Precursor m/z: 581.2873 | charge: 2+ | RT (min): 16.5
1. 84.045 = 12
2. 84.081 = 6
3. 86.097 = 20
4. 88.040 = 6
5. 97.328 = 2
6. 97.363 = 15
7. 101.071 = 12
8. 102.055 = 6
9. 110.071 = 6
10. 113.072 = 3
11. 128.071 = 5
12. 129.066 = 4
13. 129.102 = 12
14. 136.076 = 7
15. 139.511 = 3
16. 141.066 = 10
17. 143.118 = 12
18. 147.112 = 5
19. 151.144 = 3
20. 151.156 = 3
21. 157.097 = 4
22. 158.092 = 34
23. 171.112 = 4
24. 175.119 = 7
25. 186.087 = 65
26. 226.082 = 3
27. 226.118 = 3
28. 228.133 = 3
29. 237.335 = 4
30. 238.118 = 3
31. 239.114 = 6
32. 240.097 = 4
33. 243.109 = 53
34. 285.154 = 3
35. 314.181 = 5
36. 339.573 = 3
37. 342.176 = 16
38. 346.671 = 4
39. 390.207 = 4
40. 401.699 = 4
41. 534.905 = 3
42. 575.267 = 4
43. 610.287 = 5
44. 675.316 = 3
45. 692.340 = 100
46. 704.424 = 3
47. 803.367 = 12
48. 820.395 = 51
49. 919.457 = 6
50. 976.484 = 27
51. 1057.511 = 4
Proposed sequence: NAGVQPSTMTR
Confidence: 99%
Modifications: none
Explained intensity: 74%
Bond coverage: 5 of 10
Protein match: Transcriptional regulator, RpiR family (Pden_3797, A1B8L9)
Fragment annotation:
| m/z | ion |
|---|---|
| 84.045 | Q-NH3 immonium |
| 101.071 | Q immonium |
| 129.066 | internal AG |
| 129.102 | internal GV-CO |
| 157.097 | internal GV |
| 158.092 | a(2) |
| 175.119 | y(1) |
| 186.087 | b(2) |
| 226.082 | b(3)-NH3 |
| 226.118 | internal QP |
| 228.133 | internal VQ |
| 243.109 | b(3) |
| 285.154 | internal GVQ |
| 314.181 | a(4) |
| 342.176 | b(4) |
| 346.671 | y(6) 2+ |
| 401.699 | y(7)-H2O 2+ |
| 675.316 | y(6)-NH3 |
| 692.340 | y(6) |
| 803.367 | y(7)-NH3 |
| 820.395 | y(7) |
| 919.457 | y(8) |
| 976.484 | y(9) |

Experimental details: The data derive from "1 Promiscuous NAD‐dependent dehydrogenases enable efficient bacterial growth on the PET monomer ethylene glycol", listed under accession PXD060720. Source organism: Paracoccus denitrificans SD1. Recorded for this sample: material: cells. Protein cleavage by trypsin. The fragmentation method was HCD, and the measurements were made on Orbitrap Exploris 480.